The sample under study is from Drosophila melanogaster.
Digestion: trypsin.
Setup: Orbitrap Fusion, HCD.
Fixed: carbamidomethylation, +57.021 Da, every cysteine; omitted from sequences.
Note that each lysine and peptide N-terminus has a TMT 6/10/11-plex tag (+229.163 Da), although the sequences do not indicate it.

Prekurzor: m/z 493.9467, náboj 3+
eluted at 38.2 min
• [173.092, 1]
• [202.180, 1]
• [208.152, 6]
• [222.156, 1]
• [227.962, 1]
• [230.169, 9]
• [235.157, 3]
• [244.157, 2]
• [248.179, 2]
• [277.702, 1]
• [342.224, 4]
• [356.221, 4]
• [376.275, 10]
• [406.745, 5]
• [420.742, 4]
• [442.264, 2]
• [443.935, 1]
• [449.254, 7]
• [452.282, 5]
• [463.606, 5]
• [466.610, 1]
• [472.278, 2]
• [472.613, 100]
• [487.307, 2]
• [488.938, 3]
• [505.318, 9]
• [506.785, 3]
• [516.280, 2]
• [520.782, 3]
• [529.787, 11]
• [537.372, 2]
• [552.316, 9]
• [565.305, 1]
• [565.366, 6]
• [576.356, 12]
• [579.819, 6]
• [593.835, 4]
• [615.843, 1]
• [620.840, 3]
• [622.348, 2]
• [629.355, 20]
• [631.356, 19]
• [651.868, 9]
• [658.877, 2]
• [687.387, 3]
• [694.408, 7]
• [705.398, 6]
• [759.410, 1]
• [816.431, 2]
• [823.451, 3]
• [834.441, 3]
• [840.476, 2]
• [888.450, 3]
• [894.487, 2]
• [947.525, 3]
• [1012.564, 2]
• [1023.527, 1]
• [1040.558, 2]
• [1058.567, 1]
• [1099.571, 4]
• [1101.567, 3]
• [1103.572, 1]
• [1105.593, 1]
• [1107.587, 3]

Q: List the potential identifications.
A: M[Oxidation]RLEEAEK (secure, 99%)

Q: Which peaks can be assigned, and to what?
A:
  230.169 tag ion
  244.157 y2-H2O++
  376.275 y1
  472.613 prec-CH4SO+++
  487.307 y2-H2O
  505.318 y2
  516.280 b2-NH3
  552.316 y7++
  576.356 y3
  687.387 y4-H2O
  705.398 y4
  816.431 y5-H2O
  834.441 y5
  840.476 b5-CH4SO
  947.525 y6
  1040.558 b7-CH4SO

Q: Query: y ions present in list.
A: y1, y2, y3, y4, y5, y6 and y7.

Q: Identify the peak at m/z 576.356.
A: At m/z 576.356 the ion is y3, which denotes the last 3 residues (AEK), charge 1+.

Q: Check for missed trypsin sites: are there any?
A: Yes, 1; the enzyme did not cut after R2.

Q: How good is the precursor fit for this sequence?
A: Expected m/z 493.9462; deviation +1.0 ppm.